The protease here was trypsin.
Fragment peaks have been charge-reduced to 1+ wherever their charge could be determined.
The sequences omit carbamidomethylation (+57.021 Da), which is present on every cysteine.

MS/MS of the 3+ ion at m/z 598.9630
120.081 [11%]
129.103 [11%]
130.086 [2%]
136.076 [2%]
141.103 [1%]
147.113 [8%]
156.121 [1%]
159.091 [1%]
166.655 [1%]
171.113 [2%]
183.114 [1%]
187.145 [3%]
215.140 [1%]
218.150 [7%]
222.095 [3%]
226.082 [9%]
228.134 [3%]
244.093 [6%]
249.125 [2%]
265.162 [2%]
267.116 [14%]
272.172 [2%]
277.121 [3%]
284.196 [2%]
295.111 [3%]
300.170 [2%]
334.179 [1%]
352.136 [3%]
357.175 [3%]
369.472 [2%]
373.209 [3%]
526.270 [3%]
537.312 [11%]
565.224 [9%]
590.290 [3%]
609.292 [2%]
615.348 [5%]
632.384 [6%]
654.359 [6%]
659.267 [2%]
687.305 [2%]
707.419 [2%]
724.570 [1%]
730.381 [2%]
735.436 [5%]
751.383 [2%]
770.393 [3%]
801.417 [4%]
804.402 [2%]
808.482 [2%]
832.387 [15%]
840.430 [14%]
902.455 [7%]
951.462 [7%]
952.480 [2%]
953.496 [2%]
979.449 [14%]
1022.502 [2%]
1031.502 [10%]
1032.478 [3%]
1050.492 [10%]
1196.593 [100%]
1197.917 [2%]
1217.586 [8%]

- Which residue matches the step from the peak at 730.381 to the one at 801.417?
  Observed 71.036, residue mass 71.037, matched to alanine (A).

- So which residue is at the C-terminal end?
  Lysine, i.e. K.

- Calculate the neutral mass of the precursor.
  Applying (m/z − 1.00728) × 3 yields 1793.867 Da.

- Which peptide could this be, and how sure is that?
  MYGLLWETADGGKPEK (99%)

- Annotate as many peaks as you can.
  267.116 -> a2, 129.103 -> y1-H2O, 1031.502 -> y10, 147.113 -> y1, 1217.586 -> y11, 902.455 -> y9, 244.093 -> int. ADG, 615.348 -> y6, 801.417 -> y8, 373.209 -> y3, 295.111 -> b2, 357.175 -> y7-NH3 2+, 352.136 -> b3, 130.086 -> y1-NH3, 609.292 -> y11 2+, 730.381 -> y7, 136.076 -> Y immonium, 284.196 -> int. GLL, 159.091 -> W immonium, 334.179 -> int. YGL